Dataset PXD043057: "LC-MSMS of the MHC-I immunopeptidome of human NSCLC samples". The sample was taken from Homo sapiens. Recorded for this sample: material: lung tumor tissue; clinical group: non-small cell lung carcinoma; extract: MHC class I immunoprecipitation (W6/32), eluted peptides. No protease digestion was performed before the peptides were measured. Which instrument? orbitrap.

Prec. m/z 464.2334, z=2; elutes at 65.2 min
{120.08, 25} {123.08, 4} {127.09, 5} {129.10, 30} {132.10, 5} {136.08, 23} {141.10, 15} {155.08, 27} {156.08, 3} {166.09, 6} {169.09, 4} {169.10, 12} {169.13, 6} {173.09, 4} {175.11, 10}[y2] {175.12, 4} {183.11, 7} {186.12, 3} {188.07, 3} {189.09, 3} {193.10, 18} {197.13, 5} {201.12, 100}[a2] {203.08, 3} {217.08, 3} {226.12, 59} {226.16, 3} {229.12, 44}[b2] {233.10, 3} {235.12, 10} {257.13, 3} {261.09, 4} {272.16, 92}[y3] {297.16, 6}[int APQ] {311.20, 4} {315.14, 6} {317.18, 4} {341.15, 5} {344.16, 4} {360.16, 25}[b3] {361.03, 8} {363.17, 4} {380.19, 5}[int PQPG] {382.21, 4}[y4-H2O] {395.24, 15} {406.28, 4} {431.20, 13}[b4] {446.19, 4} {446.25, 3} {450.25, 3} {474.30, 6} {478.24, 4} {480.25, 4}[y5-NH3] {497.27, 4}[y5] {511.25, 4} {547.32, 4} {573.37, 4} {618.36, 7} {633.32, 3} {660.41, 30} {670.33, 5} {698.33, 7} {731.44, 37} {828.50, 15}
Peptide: DLMAPQPGV (98%)
Modified residues: none
Precursor mass error: -1.0 ppm
Bonds covered: 5 of 8
From protein: Mitochondrial import receptor subunit TOM6 homolog (TOMM6, Q96B49)
Taxon: Homo sapiens
Observed mass: 926.452 Da
Order not shown by the fragments: D1-L2, P5-Q6, G8-V9